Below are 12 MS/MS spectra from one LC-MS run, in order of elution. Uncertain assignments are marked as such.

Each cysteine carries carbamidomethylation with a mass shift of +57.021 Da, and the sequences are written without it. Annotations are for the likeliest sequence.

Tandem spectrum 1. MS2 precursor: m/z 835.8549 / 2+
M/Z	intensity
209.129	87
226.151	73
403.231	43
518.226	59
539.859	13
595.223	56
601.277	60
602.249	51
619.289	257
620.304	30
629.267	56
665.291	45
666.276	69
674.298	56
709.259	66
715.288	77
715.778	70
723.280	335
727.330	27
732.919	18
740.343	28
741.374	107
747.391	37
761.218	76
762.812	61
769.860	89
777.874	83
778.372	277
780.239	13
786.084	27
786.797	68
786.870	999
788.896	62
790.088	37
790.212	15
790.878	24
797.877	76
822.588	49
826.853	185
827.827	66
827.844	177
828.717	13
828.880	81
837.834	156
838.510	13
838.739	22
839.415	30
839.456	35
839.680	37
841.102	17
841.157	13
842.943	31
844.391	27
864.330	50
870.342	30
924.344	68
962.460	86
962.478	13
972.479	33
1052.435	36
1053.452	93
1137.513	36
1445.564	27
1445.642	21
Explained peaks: 619.289 y5; 747.391 y6; 962.478 y8; 1445.564 y13; 723.280 y13^2; 226.151 b2; 709.259 b7; 924.344 b9; 1052.435 b10; 762.812 b14^2; 601.277 y5-H2O; 602.249 y5-NH3; 674.298 y13-H3PO4^2; 209.129 b2-NH3; 786.870 precursor-H3PO4^2; 826.853 precursor-H2O^2
Top candidate: KPS[+79.9663]GSGDQSKPNCTK
Conf.: 0.50
Also possible: KPSGS[+79.9663]GDQSKPNCTK, 0.40
Precursor neutral mass: 1669.695 Da

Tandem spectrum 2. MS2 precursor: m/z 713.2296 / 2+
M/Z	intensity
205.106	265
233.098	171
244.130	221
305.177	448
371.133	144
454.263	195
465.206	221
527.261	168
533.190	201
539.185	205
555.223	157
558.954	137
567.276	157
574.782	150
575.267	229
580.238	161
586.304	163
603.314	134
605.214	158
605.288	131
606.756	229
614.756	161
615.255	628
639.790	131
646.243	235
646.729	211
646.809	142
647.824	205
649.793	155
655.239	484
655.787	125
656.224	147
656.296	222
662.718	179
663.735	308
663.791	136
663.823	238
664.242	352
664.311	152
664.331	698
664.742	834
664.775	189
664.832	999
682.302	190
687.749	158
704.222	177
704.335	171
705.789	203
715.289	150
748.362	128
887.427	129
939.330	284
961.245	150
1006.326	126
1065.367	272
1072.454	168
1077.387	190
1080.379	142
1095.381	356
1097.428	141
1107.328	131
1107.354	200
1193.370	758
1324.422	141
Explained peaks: 305.177 y3; 465.206 y4; 580.238 y5; 939.330 y8; 1193.370 y10; 1324.422 y11; 662.718 y11^2; 233.098 b2; 961.245 b8; 1095.381 y10-H3PO4; 664.242 precursor-H3PO4^2; 704.222 precursor-H2O^2
Top candidate: TMSS[+79.9663]DDEDCSAK
Conf.: 0.55
Also possible: TMS[+79.9663]SDDEDCSAK, 0.45
Precursor neutral mass: 1424.445 Da

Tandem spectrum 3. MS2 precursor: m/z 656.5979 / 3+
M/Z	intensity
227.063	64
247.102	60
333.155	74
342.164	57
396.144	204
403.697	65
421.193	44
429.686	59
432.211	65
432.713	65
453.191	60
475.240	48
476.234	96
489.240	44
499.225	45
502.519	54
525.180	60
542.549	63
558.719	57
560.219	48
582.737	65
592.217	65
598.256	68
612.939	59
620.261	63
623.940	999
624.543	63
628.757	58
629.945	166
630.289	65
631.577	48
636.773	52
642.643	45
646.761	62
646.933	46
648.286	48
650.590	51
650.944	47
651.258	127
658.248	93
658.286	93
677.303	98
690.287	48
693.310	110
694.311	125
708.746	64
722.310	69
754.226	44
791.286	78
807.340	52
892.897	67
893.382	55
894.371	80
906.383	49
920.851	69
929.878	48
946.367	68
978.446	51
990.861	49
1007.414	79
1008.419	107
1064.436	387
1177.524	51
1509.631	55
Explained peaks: 475.240 y3; 677.303 y5; 893.382 y7; 1007.414 y9; 1064.436 y10; 1177.524 y11; 722.310 y13^2; 525.180 b4; 791.286 b6; 396.144 b6^2; 693.310 b6-H3PO4; 403.697 b7-H3PO4^2; 432.211 b8-H3PO4^2; 1509.631 b15-H3PO4; 623.940 precursor-H3PO4^3; 432.713 b8-H3PO4^2+i
Top candidate: S[+79.9663]NSREHLGGGSESDNWR
Conf.: 0.65
Also possible: SNS[+79.9663]REHLGGGSESDNWR, 0.35
Precursor neutral mass: 1966.772 Da

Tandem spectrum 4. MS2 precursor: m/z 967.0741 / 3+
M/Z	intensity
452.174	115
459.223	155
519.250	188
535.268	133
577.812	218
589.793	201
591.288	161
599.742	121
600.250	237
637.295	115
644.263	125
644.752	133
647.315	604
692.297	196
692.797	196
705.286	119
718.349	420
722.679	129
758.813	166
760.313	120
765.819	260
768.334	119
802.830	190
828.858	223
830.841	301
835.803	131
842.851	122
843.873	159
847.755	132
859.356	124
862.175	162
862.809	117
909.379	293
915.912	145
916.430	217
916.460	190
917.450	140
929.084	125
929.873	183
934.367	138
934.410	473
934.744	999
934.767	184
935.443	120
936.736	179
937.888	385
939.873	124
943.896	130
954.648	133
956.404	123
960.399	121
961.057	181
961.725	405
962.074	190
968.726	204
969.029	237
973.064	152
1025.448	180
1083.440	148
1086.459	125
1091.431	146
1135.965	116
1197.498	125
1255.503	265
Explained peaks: 519.250 y4; 647.315 y5; 718.349 y6; 916.460 y8; 1083.440 y9; 1197.498 y10; 692.297 y12^2; 765.819 y13^2; 937.888 y16^2; 1025.448 b10; 758.813 b14^2; 1091.431 b20^2; 1255.503 b23^2; 842.851 b16-H2O^2; 934.410 precursor-H3PO4^3; 961.057 precursor-H2O^3; 692.797 y12^2+i; 934.744 precursor-H3PO4^3+i
Top candidate: AETEEAAHSVSQEM[+15.9949]SVNS[+79.9663]PTAQESQR
Conf.: 0.90
Modified residues: oxidation on M14 and phosphorylation on S18; Theoretical neutral mass: 2898.1975 Da; Mass error: +1.0 ppm; Cleavages seen: 10 of 25; Precursor neutral mass: 2898.200 Da

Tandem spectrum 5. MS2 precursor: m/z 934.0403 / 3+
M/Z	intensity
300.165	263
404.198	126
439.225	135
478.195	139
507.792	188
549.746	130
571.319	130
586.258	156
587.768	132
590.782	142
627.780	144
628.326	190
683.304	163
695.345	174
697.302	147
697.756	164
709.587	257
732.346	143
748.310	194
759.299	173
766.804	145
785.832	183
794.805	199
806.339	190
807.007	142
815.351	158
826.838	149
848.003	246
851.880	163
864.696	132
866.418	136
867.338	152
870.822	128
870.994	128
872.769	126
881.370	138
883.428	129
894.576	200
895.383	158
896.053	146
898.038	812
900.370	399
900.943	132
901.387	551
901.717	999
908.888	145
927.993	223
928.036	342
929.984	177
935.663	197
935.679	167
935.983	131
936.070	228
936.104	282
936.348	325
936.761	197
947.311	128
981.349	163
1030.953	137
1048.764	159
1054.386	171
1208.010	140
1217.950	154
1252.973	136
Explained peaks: 695.345 y6; 697.756 b11^2; 947.311 b16^2; 851.880 y16-H3PO4^2; 478.195 b4-H2O; 867.338 b7-H2O; 901.387 precursor-H3PO4^3; 928.036 precursor-H2O^3; 901.717 precursor-H3PO4^3+i
Top candidate: HDKDMEEDRAS[+79.9663]SSS[+79.9663]GTIVQEAYGK
Conf.: 0.15
Also possible: HDKDMEEDRAS[+79.9663]SS[+79.9663]SGTIVQEAYGK, 0.10; HDKDMEEDRAS[+79.9663]S[+79.9663]SSGTIVQEAYGK, 0.10; HDKDMEEDRAS[+79.9663]SSSGT[+79.9663]IVQEAYGK, 0.05
Precursor neutral mass: 2799.099 Da

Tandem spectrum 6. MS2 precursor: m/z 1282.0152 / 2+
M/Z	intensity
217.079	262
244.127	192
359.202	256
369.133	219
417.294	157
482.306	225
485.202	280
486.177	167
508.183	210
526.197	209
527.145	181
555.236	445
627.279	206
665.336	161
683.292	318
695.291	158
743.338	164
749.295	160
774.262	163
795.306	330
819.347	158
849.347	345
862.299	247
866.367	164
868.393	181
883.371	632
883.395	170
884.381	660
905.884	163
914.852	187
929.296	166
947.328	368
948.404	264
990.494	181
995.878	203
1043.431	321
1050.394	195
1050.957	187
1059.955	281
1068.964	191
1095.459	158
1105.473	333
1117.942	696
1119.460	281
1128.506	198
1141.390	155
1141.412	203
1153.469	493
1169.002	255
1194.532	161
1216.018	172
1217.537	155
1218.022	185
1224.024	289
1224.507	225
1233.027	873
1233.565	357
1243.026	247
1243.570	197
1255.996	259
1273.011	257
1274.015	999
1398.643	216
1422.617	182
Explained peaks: 359.202 y3; 526.197 y4; 947.328 y8; 1141.412 y10; 1117.942 y20^2; 1153.469 y21^2; 555.236 b6; 683.292 b7; 883.371 b9; 1422.617 b14; 508.183 y4-H2O; 849.347 y8-H3PO4; 929.296 y8-H2O; 1043.431 y10-H3PO4; 995.878 y18-H2O^2; 1068.964 y20-H3PO4^2; 1169.002 y22-H3PO4^2; 795.306 b8-NH3; 1233.027 precursor-H3PO4^2; 1273.011 precursor-H2O^2; 884.381 b9+i
Top candidate: GAEAPEQEAPEEALGHSSCSS[+79.9663]PSR
Conf.: 0.70
Also possible: GAEAPEQEAPEEALGHSSCS[+79.9663]SPSR, 0.10
Precursor neutral mass: 2562.016 Da

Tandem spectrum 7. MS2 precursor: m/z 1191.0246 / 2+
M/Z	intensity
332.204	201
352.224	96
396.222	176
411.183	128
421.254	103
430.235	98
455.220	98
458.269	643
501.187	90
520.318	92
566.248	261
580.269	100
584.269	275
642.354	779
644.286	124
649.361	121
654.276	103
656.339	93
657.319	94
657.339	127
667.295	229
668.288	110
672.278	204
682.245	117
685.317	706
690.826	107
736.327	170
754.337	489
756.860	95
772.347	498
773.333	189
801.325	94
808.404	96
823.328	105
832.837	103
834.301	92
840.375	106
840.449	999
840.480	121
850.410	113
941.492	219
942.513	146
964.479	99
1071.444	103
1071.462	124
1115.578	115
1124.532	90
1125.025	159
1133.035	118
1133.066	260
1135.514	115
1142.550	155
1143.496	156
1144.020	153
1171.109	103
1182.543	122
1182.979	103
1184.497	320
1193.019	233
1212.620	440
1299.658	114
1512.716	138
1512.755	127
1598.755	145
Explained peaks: 458.269 y4; 642.354 y6; 840.449 y8; 941.492 y9; 1115.578 y11; 1212.620 y12; 1299.658 y13; 1598.755 y16; 850.410 y17^2; 682.245 b6; 584.269 b6-H3PO4; 685.317 b7-H3PO4; 772.347 b8-H3PO4; 1071.462 b11-H3PO4
Top candidate: ASLDS[+79.9663]QTSPDSPSSTPTPSPVSR
Conf.: 0.50
Also possible: AS[+79.9663]LDSQTSPDSPSSTPTPSPVSR, 0.30; ASLDSQT[+79.9663]SPDSPSSTPTPSPVSR, 0.05
Precursor neutral mass: 2380.035 Da

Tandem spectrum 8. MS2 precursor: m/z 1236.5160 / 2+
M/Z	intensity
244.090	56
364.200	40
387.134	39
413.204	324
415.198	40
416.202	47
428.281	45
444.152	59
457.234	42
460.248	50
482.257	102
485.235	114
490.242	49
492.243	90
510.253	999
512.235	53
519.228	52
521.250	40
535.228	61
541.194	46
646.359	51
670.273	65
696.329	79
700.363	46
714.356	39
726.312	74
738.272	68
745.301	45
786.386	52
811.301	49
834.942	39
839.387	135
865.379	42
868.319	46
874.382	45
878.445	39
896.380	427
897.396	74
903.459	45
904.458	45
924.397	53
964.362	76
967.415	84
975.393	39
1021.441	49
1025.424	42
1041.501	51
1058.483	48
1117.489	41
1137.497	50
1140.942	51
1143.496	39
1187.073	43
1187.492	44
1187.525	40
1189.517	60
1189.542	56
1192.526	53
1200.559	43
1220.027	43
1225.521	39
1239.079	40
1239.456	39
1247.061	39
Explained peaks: 413.204 y4; 510.253 y5; 896.380 y8; 967.415 y9; 244.090 b3; 726.312 b8; 839.387 b9; 492.243 y5-H2O; 541.194 b6-NH3; 1021.441 b11-H2O; 1187.525 precursor-H3PO4^2; 387.134 int(PEC); 482.257 int(PALAE)
Top candidate: DGAEGQPALAETS[+79.9663]PTAPECPPPAE
Conf.: 0.80
Also possible: DGAEGQPALAET[+79.9663]SPTAPECPPPAE, 0.10
Precursor neutral mass: 2471.017 Da

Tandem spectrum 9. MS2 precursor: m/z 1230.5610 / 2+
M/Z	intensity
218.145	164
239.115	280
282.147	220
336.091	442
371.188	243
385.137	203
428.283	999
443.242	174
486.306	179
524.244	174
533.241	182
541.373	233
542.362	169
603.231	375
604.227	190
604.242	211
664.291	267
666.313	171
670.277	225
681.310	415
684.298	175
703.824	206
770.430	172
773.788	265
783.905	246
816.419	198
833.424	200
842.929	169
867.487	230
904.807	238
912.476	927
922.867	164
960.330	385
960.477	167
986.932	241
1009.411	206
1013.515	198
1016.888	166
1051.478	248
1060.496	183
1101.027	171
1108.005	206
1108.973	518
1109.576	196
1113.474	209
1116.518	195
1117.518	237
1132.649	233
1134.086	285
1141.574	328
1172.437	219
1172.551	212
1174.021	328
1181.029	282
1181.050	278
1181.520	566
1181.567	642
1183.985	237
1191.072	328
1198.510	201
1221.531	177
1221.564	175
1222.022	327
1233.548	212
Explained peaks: 428.283 y4; 541.373 y5; 770.430 y7; 867.487 y8; 666.313 y12^2; 1116.518 y20^2; 1174.021 y21^2; 1108.005 y20-NH3^2; 524.244 b5-NH3; 681.310 b7-H3PO4; 1198.510 b11-H3PO4; 1113.474 b20-NH3^2; 1181.567 precursor-H3PO4^2; 1221.564 precursor-H2O^2
Top candidate: LDNTPAS[+79.9663]PPRS[+79.9663]PAEPNDIPIAK
Conf.: 0.55
Also possible: LDNT[+79.9663]PASPPRS[+79.9663]PAEPNDIPIAK, 0.30
Precursor neutral mass: 2459.107 Da

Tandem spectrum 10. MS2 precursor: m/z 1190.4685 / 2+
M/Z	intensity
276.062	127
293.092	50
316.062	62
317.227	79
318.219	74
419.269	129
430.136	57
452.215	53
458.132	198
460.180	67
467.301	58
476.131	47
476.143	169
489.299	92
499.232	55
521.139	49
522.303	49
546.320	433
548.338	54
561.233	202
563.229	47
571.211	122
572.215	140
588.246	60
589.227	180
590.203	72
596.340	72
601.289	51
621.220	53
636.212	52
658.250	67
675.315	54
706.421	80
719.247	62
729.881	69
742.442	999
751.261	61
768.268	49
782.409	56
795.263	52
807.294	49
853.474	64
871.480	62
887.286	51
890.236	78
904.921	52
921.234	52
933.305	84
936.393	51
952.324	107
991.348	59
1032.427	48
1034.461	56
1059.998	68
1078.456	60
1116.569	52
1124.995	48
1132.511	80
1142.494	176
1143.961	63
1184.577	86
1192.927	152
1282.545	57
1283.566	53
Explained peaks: 489.299 y5; 546.320 y6; 742.442 y8; 871.480 y9; 1282.545 y12; 476.143 b4; 589.227 b5; 853.474 y9-H2O; 1184.577 y12-H3PO4; 458.132 b4-H2O; 571.211 b5-H2O; 933.305 b8-H2O; 561.233 a5; 276.062 int(CD); 460.180 int(ACDL)
Top candidate: EACDLCSDFS[+79.9663]DEEPVGATGIK
Conf.: 0.90
Modified residues: phosphorylation on S10; Theoretical neutral mass: 2378.9284 Da; Mass error: -2.5 ppm; Cleavages seen: 7 of 20; Precursor neutral mass: 2378.922 Da

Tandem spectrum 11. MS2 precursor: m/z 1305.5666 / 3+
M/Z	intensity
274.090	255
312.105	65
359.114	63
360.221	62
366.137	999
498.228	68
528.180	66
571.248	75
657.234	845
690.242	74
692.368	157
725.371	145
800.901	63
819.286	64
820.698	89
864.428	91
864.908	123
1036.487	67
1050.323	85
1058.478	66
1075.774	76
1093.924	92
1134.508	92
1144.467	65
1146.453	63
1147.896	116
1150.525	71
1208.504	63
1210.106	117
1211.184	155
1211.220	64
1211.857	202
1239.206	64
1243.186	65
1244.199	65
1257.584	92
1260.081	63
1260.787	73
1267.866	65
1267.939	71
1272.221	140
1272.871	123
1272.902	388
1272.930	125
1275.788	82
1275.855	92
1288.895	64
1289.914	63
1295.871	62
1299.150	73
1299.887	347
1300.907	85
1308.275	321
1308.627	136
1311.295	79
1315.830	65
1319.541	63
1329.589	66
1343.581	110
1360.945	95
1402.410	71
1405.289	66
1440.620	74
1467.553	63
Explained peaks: 360.221 y3; 692.368 y7; 864.428 y9; 1036.487 y11; 1208.504 y13; 1093.924 y23^2; 1319.541 y28^2; 1211.184 y37^3; 498.228 b4; 725.371 b6; 864.908 b16^2; 1272.902 precursor-H3PO4^3; 1299.887 precursor-NH3^3
Top candidate: WPDVARPPFNPHGGAEPGADS[+79.9663]AEGDVGDGDGDFGAGVNK
Conf.: 0.60
Precursor neutral mass: 3913.678 Da

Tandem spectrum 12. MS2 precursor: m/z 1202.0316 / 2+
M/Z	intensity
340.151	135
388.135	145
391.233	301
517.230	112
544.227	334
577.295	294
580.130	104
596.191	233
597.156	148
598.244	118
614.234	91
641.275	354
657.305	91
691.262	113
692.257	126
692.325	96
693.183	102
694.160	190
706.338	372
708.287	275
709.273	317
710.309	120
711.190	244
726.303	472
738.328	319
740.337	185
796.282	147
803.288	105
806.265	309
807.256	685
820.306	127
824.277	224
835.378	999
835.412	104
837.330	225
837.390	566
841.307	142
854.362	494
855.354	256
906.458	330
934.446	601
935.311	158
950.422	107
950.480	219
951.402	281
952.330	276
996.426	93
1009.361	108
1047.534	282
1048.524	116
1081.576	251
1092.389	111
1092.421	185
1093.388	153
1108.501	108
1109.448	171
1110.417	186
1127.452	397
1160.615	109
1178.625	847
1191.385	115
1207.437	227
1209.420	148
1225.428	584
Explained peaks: 1081.576 y10; 1178.625 y11; 597.156 b5; 711.190 b6; 824.277 b7; 952.330 b8; 1009.361 b9; 1110.417 b10; 1225.428 b11; 1160.615 y11-H2O; 580.130 b5-NH3; 693.183 b6-H2O; 694.160 b6-NH3; 726.303 b7-H3PO4; 806.265 b7-H2O; 807.256 b7-NH3; 854.362 b8-H3PO4; 935.311 b8-NH3; 1092.389 b10-H2O; 1093.388 b10-NH3; 1127.452 b11-H3PO4; 1207.437 b11-H2O; 796.282 a7; 388.135 int(EEE); 391.233 int(PPPV); 577.295 int(PPPVGE); 641.275 int(PVGEEE)
Top candidate: QGS[+79.9663]EDNLQGTDPPPVGEEEVLL
Conf.: 0.90
Modified residues: phosphorylation on S3; Theoretical neutral mass: 2402.0526 Da; Mass error: -1.7 ppm; Cleavages seen: 8 of 21; Precursor neutral mass: 2402.049 Da

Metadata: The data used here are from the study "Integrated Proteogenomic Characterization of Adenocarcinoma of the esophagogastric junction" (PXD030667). The sample was sourced from Homo sapiens. Proteolytic enzyme: trypsin. MS/MS acquired on autoflex.